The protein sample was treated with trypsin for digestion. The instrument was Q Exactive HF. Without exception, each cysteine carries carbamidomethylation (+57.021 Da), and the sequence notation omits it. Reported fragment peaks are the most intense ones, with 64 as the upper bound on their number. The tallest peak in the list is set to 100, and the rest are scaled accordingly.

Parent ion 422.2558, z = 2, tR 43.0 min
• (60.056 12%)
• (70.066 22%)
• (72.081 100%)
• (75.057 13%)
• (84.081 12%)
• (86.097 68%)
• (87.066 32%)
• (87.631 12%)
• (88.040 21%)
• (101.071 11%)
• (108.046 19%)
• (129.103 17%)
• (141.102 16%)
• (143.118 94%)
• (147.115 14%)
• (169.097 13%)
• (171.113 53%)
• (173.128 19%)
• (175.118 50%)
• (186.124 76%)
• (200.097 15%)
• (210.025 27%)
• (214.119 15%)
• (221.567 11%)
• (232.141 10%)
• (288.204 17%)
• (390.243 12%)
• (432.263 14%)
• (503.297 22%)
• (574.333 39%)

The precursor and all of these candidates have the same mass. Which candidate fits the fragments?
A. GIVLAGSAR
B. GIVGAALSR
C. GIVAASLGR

Answer: C

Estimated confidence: confident
Ion assignments:
y1	175.118
y2	232.141
y4	432.263
y5	503.297
y6	574.333
b2	171.113
a2	143.118
imm. V	72.081
imm. L/I	86.097